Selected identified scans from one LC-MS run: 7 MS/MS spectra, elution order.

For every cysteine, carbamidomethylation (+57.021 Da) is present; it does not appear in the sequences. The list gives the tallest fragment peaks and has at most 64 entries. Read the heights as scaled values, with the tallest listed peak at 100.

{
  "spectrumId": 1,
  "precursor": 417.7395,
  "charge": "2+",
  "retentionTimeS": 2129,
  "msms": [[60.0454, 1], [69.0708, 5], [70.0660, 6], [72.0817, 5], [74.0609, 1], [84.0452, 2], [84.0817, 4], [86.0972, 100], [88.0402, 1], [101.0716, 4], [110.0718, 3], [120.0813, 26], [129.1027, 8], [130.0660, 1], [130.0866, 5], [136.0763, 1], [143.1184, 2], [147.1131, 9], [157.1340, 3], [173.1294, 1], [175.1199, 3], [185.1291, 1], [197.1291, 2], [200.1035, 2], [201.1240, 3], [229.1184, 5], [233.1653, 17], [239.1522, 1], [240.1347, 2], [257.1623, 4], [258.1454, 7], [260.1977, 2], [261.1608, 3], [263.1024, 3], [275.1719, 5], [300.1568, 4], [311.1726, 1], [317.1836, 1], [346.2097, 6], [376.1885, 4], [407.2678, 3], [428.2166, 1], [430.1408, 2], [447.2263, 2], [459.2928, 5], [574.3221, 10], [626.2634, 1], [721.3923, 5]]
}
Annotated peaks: 86.0972: imm(L/I), 120.0813: imm(F), 233.1653: a_2, 574.3221: y_5, 147.1131: y_1, 129.1027: y_1-H2O, 258.1454: y_2-NH3, 346.2097: y_3, 130.0866: y_1-NH3, 459.2928: y_4, 275.1719: y_2, 721.3923: y_6, 229.1184: int(DL), 376.1885: b_3, 84.0817: imm(K-NH3), 257.1623: y_2-H2O, 101.0716: imm(Q), 300.1568: int(DLA), 157.1340: int(LA-CO), 201.1240: int(DL-CO), 261.1608: b_2, 263.1024: int(FD), 200.1035: int(AQ), 447.2263: int(FDLA), 84.0452: imm(Q-NH3), 428.2166: int(DLAQ), 185.1291: int(LA), 88.0402: imm(D)
First choice: IFDLAQK
How sure: firm, 99%
Chemical formula: C39H63N9O11 | Calculated monoisotopic mass: 833.4647 Da | Backbone bonds with an ion: 6 of 6 | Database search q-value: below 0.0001 | Organism: Gibberella zeae | Precursor neutral mass: 833.464 Da | Order taken from the database: none

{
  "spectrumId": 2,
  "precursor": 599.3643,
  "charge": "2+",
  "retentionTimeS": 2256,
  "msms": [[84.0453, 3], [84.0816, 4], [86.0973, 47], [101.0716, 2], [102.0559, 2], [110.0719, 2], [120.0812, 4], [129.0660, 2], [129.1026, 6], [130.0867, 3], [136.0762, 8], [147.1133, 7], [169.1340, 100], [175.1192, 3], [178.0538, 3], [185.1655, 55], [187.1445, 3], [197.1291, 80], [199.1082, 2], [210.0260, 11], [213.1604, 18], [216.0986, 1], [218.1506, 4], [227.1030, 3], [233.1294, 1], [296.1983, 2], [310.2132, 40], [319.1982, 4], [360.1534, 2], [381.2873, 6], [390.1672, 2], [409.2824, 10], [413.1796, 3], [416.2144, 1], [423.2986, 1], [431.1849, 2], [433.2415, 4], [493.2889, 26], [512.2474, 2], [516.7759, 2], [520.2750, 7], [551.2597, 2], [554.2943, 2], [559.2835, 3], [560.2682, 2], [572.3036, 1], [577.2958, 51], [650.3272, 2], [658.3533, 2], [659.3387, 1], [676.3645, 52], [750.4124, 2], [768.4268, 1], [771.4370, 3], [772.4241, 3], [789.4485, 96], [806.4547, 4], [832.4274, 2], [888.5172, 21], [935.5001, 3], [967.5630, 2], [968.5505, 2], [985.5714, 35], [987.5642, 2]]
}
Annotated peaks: 169.1340: int(VP-CO), 789.4485: y_8, 197.1291: int(VP), 185.1655: a_2, 676.3645: y_7, 577.2958: y_6, 86.0973: imm(L/I), 310.2132: b_3, 985.5714: y_10, 493.2889: y_10^2+, 888.5172: y_9, 213.1604: b_2, 409.2824: b_4, 520.2750: y_5, 147.1133: y_1, 129.1026: y_1-H2O, 381.2873: a_4, 84.0816: imm(K-NH3), 319.1982: y_3, 433.2415: y_4, 218.1506: y_2, 771.4370: y_8-H2O, 772.4241: y_8-NH3, 559.2835: y_6-H2O, 130.0867: y_1-NH3, 967.5630: y_10-H2O, 968.5505: y_10-NH3, 360.1534: int(GSNT), 658.3533: y_7-H2O, 296.1983: int(VPV), 560.2682: y_6-NH3, 659.3387: y_7-NH3, 416.2144: y_4-NH3, 216.0986: int(NT)
First choice: IVPVLVGSNTAK
How sure: firm, 99%
Chemical formula: C54H96N14O16 | Calculated monoisotopic mass: 1196.7129 Da | Backbone bonds with an ion: 10 of 11 | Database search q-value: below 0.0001 | Organism: Gibberella zeae | Precursor neutral mass: 1196.714 Da | Order taken from the database: I1-V2

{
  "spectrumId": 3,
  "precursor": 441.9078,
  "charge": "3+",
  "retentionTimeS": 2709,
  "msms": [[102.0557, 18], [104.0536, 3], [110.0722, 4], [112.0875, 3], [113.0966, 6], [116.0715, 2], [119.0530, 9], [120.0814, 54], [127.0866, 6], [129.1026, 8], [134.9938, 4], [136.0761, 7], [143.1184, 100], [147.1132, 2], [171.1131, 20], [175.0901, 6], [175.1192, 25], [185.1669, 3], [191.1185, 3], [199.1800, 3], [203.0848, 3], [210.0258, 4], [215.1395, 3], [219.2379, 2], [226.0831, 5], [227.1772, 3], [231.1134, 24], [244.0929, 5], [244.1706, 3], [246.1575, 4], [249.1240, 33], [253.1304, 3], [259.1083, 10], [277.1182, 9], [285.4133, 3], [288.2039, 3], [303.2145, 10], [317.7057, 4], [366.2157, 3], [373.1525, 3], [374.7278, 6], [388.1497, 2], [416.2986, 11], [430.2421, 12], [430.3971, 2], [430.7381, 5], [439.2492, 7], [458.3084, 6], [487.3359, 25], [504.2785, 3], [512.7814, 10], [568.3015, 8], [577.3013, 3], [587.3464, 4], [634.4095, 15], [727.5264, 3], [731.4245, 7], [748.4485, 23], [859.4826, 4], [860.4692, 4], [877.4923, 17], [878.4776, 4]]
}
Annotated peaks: 143.1184: a_2, 120.0814: imm(F), 249.1240: int(EF-CO), 175.1192: y_1, 487.3359: y_4, 748.4485: y_6, 171.1131: b_2, 102.0557: imm(E), 877.4923: y_7, 634.4095: y_5, 430.2421: y_7-H2O^2+, 416.2986: y_3, 512.7814: y_8^2+, 303.2145: y_2, 259.1083: int(EF-H2O), 277.1182: int(EF), 568.3015: y_9-H2O^2+, 731.4245: y_6-NH3, 439.2492: y_7^2+, 374.7278: y_6^2+, 226.0831: int(EN-H2O), 430.7381: y_7-NH3^2+, 244.0929: int(EN), 859.4826: y_7-H2O, 860.4692: y_7-NH3, 317.7057: y_5^2+, 577.3013: y_9^2+, 112.0875: imm(R-NH3), 366.2157: y_6-NH3^2+, 244.1706: y_4^2+
First choice: GLEFENFALKR
How sure: firm, 99%
Chemical formula: C61H94N16O17 | Calculated monoisotopic mass: 1322.6983 Da | Backbone bonds with an ion: 9 of 10 | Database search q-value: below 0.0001 | Precursor neutral mass: 1322.702 Da | Order taken from the database: G1-L2

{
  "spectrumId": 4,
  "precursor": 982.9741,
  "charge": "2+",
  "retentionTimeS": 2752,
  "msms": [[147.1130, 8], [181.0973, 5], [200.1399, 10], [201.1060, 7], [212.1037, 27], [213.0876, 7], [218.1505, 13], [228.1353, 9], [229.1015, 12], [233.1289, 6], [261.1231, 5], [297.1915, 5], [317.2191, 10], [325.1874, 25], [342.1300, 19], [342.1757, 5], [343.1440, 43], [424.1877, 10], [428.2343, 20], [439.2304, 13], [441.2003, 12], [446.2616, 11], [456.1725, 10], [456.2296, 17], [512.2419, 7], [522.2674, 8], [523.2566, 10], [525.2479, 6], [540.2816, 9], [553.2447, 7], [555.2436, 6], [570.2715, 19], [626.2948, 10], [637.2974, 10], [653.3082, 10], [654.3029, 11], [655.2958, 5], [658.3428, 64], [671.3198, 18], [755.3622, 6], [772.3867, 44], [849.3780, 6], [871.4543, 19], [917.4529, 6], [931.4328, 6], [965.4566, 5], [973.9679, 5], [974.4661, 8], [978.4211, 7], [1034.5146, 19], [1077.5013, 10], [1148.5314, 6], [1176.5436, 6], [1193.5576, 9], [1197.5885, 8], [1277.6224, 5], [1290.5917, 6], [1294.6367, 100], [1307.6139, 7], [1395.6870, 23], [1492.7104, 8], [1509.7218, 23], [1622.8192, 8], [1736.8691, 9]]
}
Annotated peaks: 1294.6367: y_11, 658.3428: y_6, 772.3867: y_7, 343.1440: b_3, 212.1037: int(PN), 325.1874: int(PNL), 1395.6870: y_12, 1509.7218: y_13, 428.2343: a_4, 871.4543: y_8, 1034.5146: y_9, 342.1300: int(PDE), 570.2715: b_5, 671.3198: b_6, 456.2296: b_4, 439.2304: int(PNLN), 218.1505: y_2, 441.2003: int(PDEV), 229.1015: b_2, 446.2616: y_4, 637.2974: int(PYYVN), 200.1399: y_2-H2O, 456.1725: int(NPDE), 653.3082: b_6-H2O, 317.2191: y_3, 523.2566: int(PYYV), 424.1877: int(PYY), 1736.8691: y_15, 228.1353: int(NL), 540.2816: int(PNLNT), 1193.5576: b_10, 974.4661: precursor-NH3^2+, 147.1130: y_1, 1492.7104: y_13-NH3, 1197.5885: y_10, 1622.8192: y_14, 213.0876: int(PD), 553.2447: b_5-NH3, 1307.6139: b_11, 201.1060: a_2, 755.3622: y_13^2+, 917.4529: y_16^2+, 1176.5436: b_10-NH3, 233.1289: int(PY-CO), 1290.5917: b_11-NH3, 931.4328: b_8, 973.9679: precursor-H2O^2+, 261.1231: int(PY), 342.1757: int(NLN)
First choice: MPNLNTPYYVNPDEVAK
How sure: firm, 99%
Chemical formula: C88H133N21O28S | Calculated monoisotopic mass: 1963.9350 Da | Backbone bonds with an ion: 15 of 16 | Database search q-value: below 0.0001 | Organism: Gibberella zeae | Precursor neutral mass: 1963.934 Da | Order taken from the database: P12-D13

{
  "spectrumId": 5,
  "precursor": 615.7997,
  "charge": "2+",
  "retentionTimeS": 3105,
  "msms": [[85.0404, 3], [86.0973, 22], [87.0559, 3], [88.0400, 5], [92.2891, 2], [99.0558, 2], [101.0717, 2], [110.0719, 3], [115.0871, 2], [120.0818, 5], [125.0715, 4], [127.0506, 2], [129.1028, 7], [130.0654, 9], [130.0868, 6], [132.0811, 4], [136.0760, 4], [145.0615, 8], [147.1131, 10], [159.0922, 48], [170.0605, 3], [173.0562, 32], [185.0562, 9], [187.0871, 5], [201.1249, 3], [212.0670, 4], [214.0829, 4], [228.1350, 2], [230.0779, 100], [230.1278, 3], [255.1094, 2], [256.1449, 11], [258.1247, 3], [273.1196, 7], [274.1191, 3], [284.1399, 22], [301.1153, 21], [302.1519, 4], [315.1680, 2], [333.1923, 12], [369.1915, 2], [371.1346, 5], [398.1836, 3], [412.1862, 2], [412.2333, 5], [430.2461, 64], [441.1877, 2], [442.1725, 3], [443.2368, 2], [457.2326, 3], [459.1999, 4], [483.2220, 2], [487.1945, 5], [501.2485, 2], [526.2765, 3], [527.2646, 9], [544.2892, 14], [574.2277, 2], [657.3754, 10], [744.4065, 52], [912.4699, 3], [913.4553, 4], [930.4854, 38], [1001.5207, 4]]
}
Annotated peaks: 230.0779: b_3, 430.2461: y_3, 744.4065: y_6, 159.0922: imm(W), 930.4854: y_7, 173.0562: b_2, 284.1399: int(PW), 86.0973: imm(L/I), 301.1153: b_4, 544.2892: y_4, 333.1923: y_2, 256.1449: int(PW-CO), 657.3754: y_5, 147.1131: y_1, 527.2646: y_4-NH3, 145.0615: a_2, 129.1028: y_1-H2O, 273.1196: a_4, 130.0868: y_1-NH3, 487.1945: b_5, 412.2333: y_3-H2O, 88.0400: a_1, 212.0670: b_3-H2O, 459.1999: a_5, 913.4553: y_7-NH3, 1001.5207: y_8, 258.1247: int(AW), 526.2765: y_4-H2O, 398.1836: int(NPW), 230.1278: int(AW-CO), 87.0559: imm(N), 274.1191: int(WS), 912.4699: y_7-H2O, 201.1249: int(SL), 457.2326: y_7-NH3^2+, 228.1350: int(LN), 574.2277: b_6, 315.1680: int(SLN), 501.2485: int(WSLN)
First choice: DGGAWSLNPWK
How sure: firm, 99%
Chemical formula: C57H79N15O16 | Calculated monoisotopic mass: 1229.5829 Da | Backbone bonds with an ion: 9 of 10 | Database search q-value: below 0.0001 | Organism: Gibberella zeae | Precursor neutral mass: 1229.585 Da | Order taken from the database: D1-G2

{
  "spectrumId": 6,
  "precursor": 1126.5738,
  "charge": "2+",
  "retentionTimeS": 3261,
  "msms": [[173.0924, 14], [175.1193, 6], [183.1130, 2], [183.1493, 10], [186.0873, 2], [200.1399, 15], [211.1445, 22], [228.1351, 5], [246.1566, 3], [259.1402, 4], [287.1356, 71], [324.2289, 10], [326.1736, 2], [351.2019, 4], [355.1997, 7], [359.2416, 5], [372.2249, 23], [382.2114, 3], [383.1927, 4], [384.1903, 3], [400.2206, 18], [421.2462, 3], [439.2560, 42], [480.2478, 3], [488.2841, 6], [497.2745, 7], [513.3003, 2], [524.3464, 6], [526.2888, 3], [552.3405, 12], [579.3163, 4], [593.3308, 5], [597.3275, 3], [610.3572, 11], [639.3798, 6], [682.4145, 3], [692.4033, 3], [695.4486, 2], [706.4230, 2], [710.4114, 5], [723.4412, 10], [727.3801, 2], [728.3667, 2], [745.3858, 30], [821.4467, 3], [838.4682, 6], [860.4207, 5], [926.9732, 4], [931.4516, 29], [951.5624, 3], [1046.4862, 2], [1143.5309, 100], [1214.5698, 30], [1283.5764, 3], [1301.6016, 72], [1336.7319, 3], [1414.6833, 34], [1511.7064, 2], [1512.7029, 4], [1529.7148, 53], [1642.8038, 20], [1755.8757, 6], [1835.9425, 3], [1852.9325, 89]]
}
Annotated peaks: 1143.5309: y_10, 1852.9325: y_17, 1301.6016: y_12, 287.1356: b_3, 1529.7148: y_14, 439.2560: int(PLID), 1414.6833: y_13, 745.3858: y_6, 1214.5698: y_11, 931.4516: y_8, 372.2249: a_4, 211.1445: int(IP), 1642.8038: y_15, 400.2206: b_4, 200.1399: int(NI-CO), 173.0924: b_2, 552.3405: int(PLIDI), 610.3572: b_6, 183.1493: int(IP-CO), 324.2289: int(IPL), 723.4412: b_7, 497.2745: b_5, 1755.8757: y_16, 488.2841: y_4, 838.4682: b_8, 175.1193: y_1, 359.2416: y_3, 860.4207: y_7, 228.1351: int(NI), 593.3308: b_6-NH3, 259.1402: a_3, 926.9732: y_17^2+, 383.1927: b_4-NH3, 480.2478: b_5-NH3, 951.5624: b_9, 246.1566: y_2, 382.2114: b_4-H2O, 821.4467: b_8-NH3, 1046.4862: y_9, 728.3667: y_6-NH3, 186.0873: int(AN), 695.4486: a_7, 727.3801: y_6-H2O, 1511.7064: y_14-H2O
First choice: TANIPLIDISAPDADQEEIAR
How sure: firm, 99%
Chemical formula: C96H158N26O36 | Calculated monoisotopic mass: 2251.1332 Da | Backbone bonds with an ion: 18 of 20 | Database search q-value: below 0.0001 | Organism: Gibberella zeae | Precursor neutral mass: 2251.133 Da | Order taken from the database: T1-A2, Q16-E17

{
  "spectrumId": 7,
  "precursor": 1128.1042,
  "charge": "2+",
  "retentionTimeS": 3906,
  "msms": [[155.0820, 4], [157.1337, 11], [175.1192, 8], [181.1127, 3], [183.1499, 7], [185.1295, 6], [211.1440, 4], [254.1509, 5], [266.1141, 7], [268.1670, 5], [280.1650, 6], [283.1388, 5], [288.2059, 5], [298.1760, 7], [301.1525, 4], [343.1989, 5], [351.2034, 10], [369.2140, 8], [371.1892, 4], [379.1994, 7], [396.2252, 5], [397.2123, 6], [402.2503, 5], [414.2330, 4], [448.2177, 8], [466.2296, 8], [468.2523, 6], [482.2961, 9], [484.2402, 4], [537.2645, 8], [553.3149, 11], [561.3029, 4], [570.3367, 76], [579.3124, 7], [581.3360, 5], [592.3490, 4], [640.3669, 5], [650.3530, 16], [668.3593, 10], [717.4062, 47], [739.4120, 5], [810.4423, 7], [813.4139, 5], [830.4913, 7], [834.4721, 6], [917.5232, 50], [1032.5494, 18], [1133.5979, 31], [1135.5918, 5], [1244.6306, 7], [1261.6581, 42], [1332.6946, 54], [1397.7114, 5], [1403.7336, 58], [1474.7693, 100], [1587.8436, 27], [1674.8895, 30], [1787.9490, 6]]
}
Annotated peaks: 1474.7693: y_14, 570.3367: y_5, 1403.7336: y_13, 1332.6946: y_12, 917.5232: y_8, 717.4062: y_6, 1261.6581: y_11, 1133.5979: y_10, 1674.8895: y_16, 1587.8436: y_15, 1032.5494: y_9, 650.3530: b_7-H2O, 157.1337: a_2, 553.3149: y_5-NH3, 668.3593: b_7, 482.2961: int(PLSIA), 175.1192: y_1, 298.1760: int(PLS), 183.1499: int(PL-CO), 1244.6306: y_11-NH3, 830.4913: y_7, 185.1295: b_2, 834.4721: b_9-H2O, 280.1650: int(PLS-H2O), 397.2123: int(IEGP), 468.2523: b_5, 402.2503: y_3, 288.2059: y_2, 268.1670: int(GPL), 396.2252: int(PANL), 640.3669: a_7, 343.1989: a_4, 283.1388: int(PAN), 581.3360: b_6, 155.0820: int(GP), 211.1440: int(PL), 301.1525: int(AQT), 371.1892: b_4
First choice: AIEGPLSIAAAQTDSIFPANLR
How sure: firm, 99%
Chemical formula: C100H163N27O32 | Calculated monoisotopic mass: 2254.1957 Da | Backbone bonds with an ion: 18 of 21 | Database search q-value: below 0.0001 | Organism: Gibberella zeae | Precursor neutral mass: 2254.194 Da | Order taken from the database: A1-I2, E3-G4, P18-A19

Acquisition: Organism of origin: Fusarium graminearum. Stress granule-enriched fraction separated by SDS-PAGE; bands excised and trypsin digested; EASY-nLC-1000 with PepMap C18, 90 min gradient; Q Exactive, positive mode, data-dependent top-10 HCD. Sample conditions: extract: stress granule-enriched fraction. Digestion protease: trypsin. Measurements were performed with Q Exactive as the instrument.